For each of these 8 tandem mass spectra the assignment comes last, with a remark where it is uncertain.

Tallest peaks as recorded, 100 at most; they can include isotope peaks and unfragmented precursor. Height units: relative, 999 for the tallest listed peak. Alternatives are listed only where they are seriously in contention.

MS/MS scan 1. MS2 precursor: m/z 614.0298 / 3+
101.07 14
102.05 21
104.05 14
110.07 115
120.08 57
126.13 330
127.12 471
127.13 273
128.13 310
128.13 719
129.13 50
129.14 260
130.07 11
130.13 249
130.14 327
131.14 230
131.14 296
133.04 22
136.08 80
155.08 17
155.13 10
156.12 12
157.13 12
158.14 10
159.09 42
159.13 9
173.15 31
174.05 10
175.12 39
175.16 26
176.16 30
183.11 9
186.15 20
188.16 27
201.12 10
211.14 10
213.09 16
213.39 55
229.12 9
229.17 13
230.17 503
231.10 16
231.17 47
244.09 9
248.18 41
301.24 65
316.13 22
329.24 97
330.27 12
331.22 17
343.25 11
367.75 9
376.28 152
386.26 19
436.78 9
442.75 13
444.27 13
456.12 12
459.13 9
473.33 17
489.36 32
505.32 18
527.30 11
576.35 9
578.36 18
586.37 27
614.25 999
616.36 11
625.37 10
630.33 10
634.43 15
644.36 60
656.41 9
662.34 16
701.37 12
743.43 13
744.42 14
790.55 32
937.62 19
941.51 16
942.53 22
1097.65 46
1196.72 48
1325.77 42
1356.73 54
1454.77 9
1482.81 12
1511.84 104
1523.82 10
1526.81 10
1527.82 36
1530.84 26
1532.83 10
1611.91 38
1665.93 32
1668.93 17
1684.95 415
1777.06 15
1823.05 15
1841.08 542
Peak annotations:
y1 +K[TMT6plex] 376.28
y3 +GK[TMT6plex] 790.55
y4 +F 937.62
y5 +C[Carbamidomethyl] 1097.65
y6 +V 1196.72
y7 +E 1325.77
y8 +W 1511.84
b1 +[TMT6plex]-V 329.24
b3 +WE 644.36
b4 +V 743.43
a1 301.24
a3 616.36
immonium E 102.05
immonium F 120.08
immonium C(cam) 133.04
immonium W 159.09
whole tag 230.17
reporter ion 126.13
reporter ion 127.12
reporter ion 127.13
reporter ion 128.13
reporter ion 128.13
reporter ion 129.13
reporter ion 129.14
reporter ion 130.13
reporter ion 130.14
reporter ion 131.14
reporter ion 131.14
whole tag M+1 231.17
Rank 1: [TMT6plex]-VWEVC[Carbamidomethyl]FGK[TMT6plex]K[TMT6plex]
Confidence in the match: 0.99
Calculated mass: 1839.0685 Da
Share of listed intensity explained: 60%
Bond coverage: 7 of 8
Organism: Homo sapiens
Observed mass: 1839.068 Da

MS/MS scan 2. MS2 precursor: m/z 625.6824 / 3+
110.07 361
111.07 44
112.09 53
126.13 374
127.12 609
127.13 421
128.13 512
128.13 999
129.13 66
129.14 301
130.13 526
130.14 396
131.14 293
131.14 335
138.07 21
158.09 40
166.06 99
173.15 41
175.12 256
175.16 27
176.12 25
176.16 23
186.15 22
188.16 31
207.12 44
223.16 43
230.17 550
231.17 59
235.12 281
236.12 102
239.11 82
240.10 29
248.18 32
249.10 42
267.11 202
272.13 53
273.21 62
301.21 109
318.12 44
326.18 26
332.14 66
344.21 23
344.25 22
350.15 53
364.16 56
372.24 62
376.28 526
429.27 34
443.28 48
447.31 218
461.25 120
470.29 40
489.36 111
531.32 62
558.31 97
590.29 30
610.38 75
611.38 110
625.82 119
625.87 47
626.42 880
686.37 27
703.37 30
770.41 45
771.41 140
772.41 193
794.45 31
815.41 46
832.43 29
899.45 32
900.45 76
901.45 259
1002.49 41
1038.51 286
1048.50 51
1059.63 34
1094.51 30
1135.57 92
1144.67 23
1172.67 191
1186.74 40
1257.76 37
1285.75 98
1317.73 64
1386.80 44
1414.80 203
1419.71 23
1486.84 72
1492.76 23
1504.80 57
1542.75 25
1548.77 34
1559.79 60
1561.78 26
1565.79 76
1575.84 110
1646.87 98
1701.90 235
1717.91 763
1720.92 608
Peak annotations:
y1 +R 175.12
y4 +ATN 461.25
y5 +E 590.29
y6 +L 703.37
y9 +QEK[TMT6plex] 1317.73
b1 +[TMT6plex]-A 301.21
b2 +A 372.24
b3 +G 429.27
b4 +E 558.31
b5 +Q 686.37
b6 +E 815.41
b7 +K[TMT6plex] 1172.67
b8 +L 1285.75
b9 +E 1414.80
y1-NH3 158.09
y2-NH3 272.13
a1 273.21
a2 344.25
a7 1144.67
a8 1257.76
a9 1386.80
immonium R-NH3 112.09
whole tag 230.17
reporter ion 126.13
reporter ion 127.12
reporter ion 127.13
reporter ion 128.13
reporter ion 128.13
reporter ion 129.13
reporter ion 129.14
reporter ion 130.13
reporter ion 130.14
reporter ion 131.14
reporter ion 131.14
y1 M+1 176.12
whole tag M+1 231.17
Rank 1: [TMT6plex]-AAGEQEK[TMT6plex]LEATNR
Confidence in the match: 0.99
Calculated mass: 1874.0263 Da
Share of listed intensity explained: 48%
Bond coverage: 10 of 12
Organism: Homo sapiens
Observed mass: 1874.025 Da

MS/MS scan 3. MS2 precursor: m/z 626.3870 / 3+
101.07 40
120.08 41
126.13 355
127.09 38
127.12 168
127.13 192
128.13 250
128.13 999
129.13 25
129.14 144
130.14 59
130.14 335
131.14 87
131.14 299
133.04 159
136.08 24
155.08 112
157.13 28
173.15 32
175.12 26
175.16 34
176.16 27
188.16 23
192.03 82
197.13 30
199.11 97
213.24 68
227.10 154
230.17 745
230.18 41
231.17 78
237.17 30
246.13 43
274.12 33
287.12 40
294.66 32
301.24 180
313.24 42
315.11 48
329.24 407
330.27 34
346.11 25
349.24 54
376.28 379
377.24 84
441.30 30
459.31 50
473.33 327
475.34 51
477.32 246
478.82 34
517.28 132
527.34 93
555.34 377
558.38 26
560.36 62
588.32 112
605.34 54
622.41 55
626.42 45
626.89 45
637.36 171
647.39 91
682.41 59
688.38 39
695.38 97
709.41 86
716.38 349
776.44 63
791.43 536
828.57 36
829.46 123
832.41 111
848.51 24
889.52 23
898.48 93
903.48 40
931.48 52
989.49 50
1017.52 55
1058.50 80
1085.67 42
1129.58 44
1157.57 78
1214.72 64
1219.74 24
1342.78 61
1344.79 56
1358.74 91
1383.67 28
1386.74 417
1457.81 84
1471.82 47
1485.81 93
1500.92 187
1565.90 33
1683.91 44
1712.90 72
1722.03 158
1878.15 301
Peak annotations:
y1 +K[TMT6plex] 376.28
y6 1219.74
y9 +PAL 1500.92
b1 +[TMT6plex]-F 377.24
a1 349.24
immonium Q 101.07
immonium F 120.08
whole tag 230.17
reporter ion 126.13
reporter ion 127.12
reporter ion 127.13
reporter ion 128.13
reporter ion 128.13
reporter ion 129.13
reporter ion 129.14
reporter ion 130.14
reporter ion 130.14
reporter ion 131.14
reporter ion 131.14
whole tag M+1 231.17
Rank 1: [TMT6plex]-FPALTQEQK[TMT6plex]K[TMT6plex]
Confidence in the match: 0.40
Other contenders: [TMT6plex]-SAEEREK[TMT6plex]LVK[TMT6plex] isolated at M+1 0.10
Another sequence also explains some of the peaks.
Observed mass: 1876.139 Da

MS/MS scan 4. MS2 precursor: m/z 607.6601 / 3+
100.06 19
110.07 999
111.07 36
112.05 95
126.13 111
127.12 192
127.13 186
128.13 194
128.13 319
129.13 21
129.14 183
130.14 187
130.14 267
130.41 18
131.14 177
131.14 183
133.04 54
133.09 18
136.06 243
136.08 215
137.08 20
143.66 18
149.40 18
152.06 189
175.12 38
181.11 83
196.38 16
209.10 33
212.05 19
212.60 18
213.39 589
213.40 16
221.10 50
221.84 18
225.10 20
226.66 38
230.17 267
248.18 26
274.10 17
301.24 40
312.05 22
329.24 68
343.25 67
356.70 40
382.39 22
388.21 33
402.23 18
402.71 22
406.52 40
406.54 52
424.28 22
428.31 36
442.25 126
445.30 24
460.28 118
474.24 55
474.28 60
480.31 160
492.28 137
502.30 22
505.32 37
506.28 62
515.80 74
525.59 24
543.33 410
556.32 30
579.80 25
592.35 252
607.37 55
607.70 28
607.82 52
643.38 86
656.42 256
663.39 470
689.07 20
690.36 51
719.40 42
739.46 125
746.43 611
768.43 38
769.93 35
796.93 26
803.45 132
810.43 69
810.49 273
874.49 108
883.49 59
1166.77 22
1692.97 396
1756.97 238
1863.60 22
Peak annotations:
y2 +K[TMT6plex]E 505.32
y3 +S 592.35
y4 +A 663.39
y5 +M[Oxidation] 810.43
y6²⁺ +H 474.24
b1 +[TMT6plex]-V 329.24
b2 +V 428.31
b3 +D 543.33
b4 +L 656.42
b5 +M[Oxidation] 803.45
b6 +A 874.49
b7²⁺ +H 506.28
b8²⁺ +M[Oxidation] 579.80
y5-CH4SO 746.43
y6-CH4SO 883.49
y6-CH4SO²⁺ 442.25
b5-CH4SO 739.46
b6-CH4SO 810.49
a1 301.24
immonium H 110.07
whole tag 230.17
reporter ion 126.13
reporter ion 127.12
reporter ion 127.13
reporter ion 128.13
reporter ion 128.13
reporter ion 129.13
reporter ion 129.14
reporter ion 130.14
reporter ion 130.14
reporter ion 131.14
reporter ion 131.14
immonium H M+1 111.07
Rank 1: [TMT6plex]-VVDLM[Oxidation]AHM[Oxidation]ASK[TMT6plex]E
Confidence in the match: 0.99
Calculated mass: 1819.9578 Da
Share of listed intensity explained: 62%
Bond coverage: 10 of 11
Organism: Homo sapiens
Observed mass: 1819.958 Da

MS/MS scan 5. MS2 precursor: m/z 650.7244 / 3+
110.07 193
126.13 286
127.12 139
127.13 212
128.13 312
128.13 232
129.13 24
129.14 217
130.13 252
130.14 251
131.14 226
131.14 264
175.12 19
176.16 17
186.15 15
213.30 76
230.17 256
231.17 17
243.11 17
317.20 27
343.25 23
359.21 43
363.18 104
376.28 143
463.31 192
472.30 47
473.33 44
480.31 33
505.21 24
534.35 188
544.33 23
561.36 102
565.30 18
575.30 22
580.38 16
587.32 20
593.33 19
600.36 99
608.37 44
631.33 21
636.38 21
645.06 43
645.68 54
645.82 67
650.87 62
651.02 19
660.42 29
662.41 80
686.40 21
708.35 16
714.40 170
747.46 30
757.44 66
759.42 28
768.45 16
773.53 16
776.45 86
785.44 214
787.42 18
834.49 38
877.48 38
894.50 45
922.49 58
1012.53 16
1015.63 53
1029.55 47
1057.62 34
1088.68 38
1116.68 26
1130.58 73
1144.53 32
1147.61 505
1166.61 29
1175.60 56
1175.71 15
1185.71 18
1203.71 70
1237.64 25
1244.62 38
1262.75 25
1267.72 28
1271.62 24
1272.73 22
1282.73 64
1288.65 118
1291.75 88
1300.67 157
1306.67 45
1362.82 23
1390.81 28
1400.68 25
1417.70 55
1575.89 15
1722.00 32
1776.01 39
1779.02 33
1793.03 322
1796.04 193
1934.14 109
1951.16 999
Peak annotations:
y1 +K[TMT6plex] 376.28
y3 +GQ 561.36
y4 +V 660.42
y5 +S 747.46
y6 +S 834.49
b1 +[TMT6plex]-S 317.20
b3 +VK[TMT6plex] 773.53
b5 +QN 1015.63
b6 +T 1116.68
b7 +S 1203.71
y3-NH3 544.33
b7-H2O 1185.71
b8-H2O 1272.73
b9-H2O²⁺ 686.40
a6 1088.68
a7 1175.71
precursor-NH3³⁺ 645.06
whole tag 230.17
reporter ion 126.13
reporter ion 127.12
reporter ion 127.13
reporter ion 128.13
reporter ion 128.13
reporter ion 129.13
reporter ion 129.14
reporter ion 130.13
reporter ion 130.14
reporter ion 131.14
reporter ion 131.14
whole tag M+1 231.17
Rank 1: [TMT6plex]-SVK[TMT6plex]QNTSSVGQK[TMT6plex]
Confidence in the match: 0.90
Calculated mass: 1949.1514 Da
Share of listed intensity explained: 38%
Bond coverage: 8 of 11
Organism: Homo sapiens
Observed mass: 1949.151 Da

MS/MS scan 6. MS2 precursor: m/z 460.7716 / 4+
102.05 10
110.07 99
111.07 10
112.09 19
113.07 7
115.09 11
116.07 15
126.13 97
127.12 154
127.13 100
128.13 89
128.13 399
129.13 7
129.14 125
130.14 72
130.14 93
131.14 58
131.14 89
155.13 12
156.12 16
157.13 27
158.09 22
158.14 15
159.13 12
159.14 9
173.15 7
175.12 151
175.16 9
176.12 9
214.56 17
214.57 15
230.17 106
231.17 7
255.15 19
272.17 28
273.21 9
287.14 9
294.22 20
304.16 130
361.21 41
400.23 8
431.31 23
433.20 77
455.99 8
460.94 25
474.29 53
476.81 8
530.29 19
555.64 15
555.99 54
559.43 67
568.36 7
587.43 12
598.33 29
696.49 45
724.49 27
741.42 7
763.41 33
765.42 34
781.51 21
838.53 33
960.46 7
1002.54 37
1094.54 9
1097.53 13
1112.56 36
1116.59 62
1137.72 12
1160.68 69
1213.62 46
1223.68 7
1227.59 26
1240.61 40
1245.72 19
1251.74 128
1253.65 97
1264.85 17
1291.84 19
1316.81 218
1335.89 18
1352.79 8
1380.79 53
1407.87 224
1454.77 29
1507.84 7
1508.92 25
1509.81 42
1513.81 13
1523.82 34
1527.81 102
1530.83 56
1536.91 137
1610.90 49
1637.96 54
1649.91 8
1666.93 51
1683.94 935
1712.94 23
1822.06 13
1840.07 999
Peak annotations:
y1 +R 175.12
y2 +E 304.16
y3 +E 433.20
y6 +PK[TMT6plex]D 1002.54
y7²⁺ +G 530.29
y8 +G 1116.59
y9 +H 1253.65
b1 +[TMT6plex]-K[TMT6plex] 587.43
b1²⁺ 294.22
b2 +H 724.49
b3 +G 781.51
b4 +G 838.53
b7 +PK[TMT6plex]D 1407.87
b8 +E 1536.91
b9³⁺ +E 555.99
y1-NH3 158.09
y2-NH3 287.14
a1 559.43
a2 696.49
a8 1508.92
precursor 1840.07
immonium E 102.05
immonium H 110.07
immonium R-NH3 112.09
whole tag 230.17
reporter ion 126.13
reporter ion 127.12
reporter ion 127.13
reporter ion 128.13
reporter ion 128.13
reporter ion 129.13
reporter ion 129.14
reporter ion 130.14
reporter ion 130.14
reporter ion 131.14
reporter ion 131.14
immonium H M+1 111.07
y1 M+1 176.12
whole tag M+1 231.17
Rank 1: [TMT6plex]-K[TMT6plex]HGGPK[TMT6plex]DEER
Confidence in the match: 0.99
Calculated mass: 1839.0571 Da
Share of listed intensity explained: 59%
Bond coverage: 7 of 9
Organism: Homo sapiens
Observed mass: 1839.057 Da

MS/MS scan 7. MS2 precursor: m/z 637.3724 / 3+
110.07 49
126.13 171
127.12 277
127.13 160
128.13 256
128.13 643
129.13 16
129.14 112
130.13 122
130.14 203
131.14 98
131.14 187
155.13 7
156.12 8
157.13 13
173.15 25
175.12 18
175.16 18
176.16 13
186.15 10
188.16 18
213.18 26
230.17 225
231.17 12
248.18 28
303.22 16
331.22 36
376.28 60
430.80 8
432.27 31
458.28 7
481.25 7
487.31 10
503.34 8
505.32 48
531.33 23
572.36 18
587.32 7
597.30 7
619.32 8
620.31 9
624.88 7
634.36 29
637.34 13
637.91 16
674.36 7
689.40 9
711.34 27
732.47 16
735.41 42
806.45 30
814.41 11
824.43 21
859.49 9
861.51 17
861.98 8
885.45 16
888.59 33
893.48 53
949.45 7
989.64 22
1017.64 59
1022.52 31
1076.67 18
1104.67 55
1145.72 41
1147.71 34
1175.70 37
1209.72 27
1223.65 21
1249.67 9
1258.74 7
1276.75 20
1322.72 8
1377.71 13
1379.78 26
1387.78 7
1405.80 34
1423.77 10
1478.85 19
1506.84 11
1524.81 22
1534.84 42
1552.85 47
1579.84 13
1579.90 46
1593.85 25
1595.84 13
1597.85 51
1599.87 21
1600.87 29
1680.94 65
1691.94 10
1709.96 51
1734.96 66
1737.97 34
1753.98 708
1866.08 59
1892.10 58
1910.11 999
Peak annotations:
y1 +K[TMT6plex] 376.28
y2 +E 505.32
y3 +E 634.36
y4 +T 735.41
y5 +A 806.45
y6 +S 893.48
y7 +E 1022.52
y8 +K[TMT6plex] 1379.78
y9 +V 1478.85
y10 +T 1579.90
b1 +[TMT6plex]-T 331.22
b2 +T 432.27
b3 +V 531.33
b4 +K[TMT6plex] 888.59
b5 +E 1017.64
b6 +S 1104.67
b7 +A 1175.70
b8 +T 1276.75
b9 +E 1405.80
b10 +E 1534.84
y2-H2O 487.31
b8-H2O 1258.74
b9-H2O 1387.78
a1 303.22
a3 503.34
a5 989.64
a6 1076.67
a7 1147.71
a10 1506.84
precursor 1910.11
whole tag 230.17
reporter ion 126.13
reporter ion 127.12
reporter ion 127.13
reporter ion 128.13
reporter ion 128.13
reporter ion 129.13
reporter ion 129.14
reporter ion 130.13
reporter ion 130.14
reporter ion 131.14
reporter ion 131.14
whole tag M+1 231.17
Rank 1: [TMT6plex]-TTVK[TMT6plex]ESATEEK[TMT6plex]
Confidence in the match: 0.99
Calculated mass: 1909.0977 Da
Share of listed intensity explained: 70%
Bond coverage: 10 of 10
Organism: Homo sapiens
Observed mass: 1909.095 Da

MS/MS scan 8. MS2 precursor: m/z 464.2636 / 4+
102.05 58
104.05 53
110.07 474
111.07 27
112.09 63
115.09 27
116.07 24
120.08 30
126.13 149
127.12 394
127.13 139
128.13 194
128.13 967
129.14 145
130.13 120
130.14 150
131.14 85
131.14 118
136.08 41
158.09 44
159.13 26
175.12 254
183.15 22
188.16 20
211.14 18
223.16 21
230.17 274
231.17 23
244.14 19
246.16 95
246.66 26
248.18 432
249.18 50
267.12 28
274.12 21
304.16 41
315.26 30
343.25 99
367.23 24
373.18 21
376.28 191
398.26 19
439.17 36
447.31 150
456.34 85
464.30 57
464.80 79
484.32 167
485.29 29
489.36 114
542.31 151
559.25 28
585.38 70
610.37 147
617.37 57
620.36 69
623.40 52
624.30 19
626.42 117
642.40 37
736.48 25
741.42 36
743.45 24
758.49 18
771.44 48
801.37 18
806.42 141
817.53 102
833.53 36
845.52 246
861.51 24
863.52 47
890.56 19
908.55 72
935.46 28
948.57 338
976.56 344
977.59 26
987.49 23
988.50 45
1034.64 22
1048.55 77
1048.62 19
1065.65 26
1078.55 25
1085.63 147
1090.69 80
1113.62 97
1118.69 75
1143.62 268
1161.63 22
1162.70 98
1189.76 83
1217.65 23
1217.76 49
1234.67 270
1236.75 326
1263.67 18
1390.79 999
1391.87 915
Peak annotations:
y1 +K[TMT6plex] 376.28
y2 +A 447.31
y3 +Y 610.37
y4 +M 741.42
b4 758.49
b5 +S 845.52
b6 +M 976.56
b7 +H 1113.62
a5 817.53
a6 948.57
a7 1085.63
immonium M 104.05
immonium H 110.07
immonium Y 136.08
whole tag 230.17
reporter ion 126.13
reporter ion 127.12
reporter ion 127.13
reporter ion 128.13
reporter ion 128.13
reporter ion 129.14
reporter ion 130.13
reporter ion 130.14
reporter ion 131.14
reporter ion 131.14
immonium H M+1 111.07
whole tag M+1 231.17
Rank 1: [TMT6plex]-GK[TMT6plex]GGSMHMYAK[TMT6plex]
Confidence in the match: 0.99
Calculated mass: 1853.0260 Da
Share of listed intensity explained: 44%
Bond coverage: 7 of 10
Organism: Homo sapiens
Observed mass: 1853.025 Da

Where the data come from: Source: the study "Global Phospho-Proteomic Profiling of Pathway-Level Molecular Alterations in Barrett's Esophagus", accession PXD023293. organism=Homo sapiens. Digested with trypsin. Mass spectrometer used: Q Exactive HF-X. Where isotope peaks gave a fragment's charge, it was converted to its singly charged m/z.